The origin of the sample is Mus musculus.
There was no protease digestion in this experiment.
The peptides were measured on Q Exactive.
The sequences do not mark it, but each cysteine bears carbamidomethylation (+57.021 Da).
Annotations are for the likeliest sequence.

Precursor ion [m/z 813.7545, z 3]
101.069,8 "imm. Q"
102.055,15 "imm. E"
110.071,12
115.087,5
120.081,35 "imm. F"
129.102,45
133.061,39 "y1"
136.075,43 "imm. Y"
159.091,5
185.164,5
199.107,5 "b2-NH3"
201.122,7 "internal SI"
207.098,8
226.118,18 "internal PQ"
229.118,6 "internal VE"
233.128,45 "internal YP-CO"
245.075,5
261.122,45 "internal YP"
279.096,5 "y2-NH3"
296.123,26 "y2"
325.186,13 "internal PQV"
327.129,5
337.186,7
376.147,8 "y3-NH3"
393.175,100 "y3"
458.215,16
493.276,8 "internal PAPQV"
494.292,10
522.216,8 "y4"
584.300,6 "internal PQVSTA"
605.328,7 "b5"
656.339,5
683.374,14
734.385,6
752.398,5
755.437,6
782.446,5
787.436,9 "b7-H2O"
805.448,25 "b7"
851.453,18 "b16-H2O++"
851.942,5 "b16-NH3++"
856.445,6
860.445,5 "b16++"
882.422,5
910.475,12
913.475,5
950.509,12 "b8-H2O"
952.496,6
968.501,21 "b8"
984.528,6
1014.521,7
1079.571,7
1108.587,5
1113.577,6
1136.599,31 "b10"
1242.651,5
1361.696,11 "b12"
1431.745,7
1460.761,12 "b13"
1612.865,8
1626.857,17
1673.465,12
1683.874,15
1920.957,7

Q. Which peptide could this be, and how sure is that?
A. SKLEFSIYPAPQVSTAVVEPYN
Conf.: confident

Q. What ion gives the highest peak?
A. The m/z 393.175 peak is y3, meaning the last 3 residues (PYN), charge 1+.